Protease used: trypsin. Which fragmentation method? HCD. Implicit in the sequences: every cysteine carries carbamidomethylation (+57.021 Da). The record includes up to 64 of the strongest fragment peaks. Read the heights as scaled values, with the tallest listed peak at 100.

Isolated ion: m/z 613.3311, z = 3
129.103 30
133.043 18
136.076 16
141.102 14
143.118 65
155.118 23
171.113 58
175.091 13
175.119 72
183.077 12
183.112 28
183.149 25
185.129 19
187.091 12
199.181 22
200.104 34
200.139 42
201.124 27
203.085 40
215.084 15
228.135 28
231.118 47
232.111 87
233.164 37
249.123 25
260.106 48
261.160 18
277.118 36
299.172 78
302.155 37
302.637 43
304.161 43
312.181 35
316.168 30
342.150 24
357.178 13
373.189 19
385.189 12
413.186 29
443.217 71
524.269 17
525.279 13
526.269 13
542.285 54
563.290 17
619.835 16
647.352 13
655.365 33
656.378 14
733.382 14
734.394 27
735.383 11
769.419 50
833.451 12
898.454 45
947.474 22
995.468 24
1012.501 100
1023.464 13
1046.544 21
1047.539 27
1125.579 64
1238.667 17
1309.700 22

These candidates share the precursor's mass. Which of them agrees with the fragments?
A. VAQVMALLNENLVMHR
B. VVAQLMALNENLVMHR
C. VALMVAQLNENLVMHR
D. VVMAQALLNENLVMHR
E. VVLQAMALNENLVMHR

Option A: VAQVMALLNENLVMHR. Matched fragment ions of the b and y series: 15 for A, 10 for B, 11 for C, 13 for D and 10 for E.

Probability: 99%
Identified fragments:
  175.119 y1
  312.181 y2
  443.217 y3
  542.285 y4
  655.365 y5
  769.419 y6
  898.454 y7
  1012.501 y8
  1125.579 y9
  563.290 y9(2+)
  1238.667 y10
  619.835 y10(2+)
  1309.700 y11
  171.113 b2
  299.172 b3
  995.468 y8-17
  143.118 a2
  175.091 internal MA-28
  185.129 internal AL
  200.104 internal AQ
  200.139 internal QV-28
  203.085 internal MA
  228.135 internal QV
  231.118 internal VM
  302.155 internal VMA
  316.168 internal MAL
  357.178 internal LNE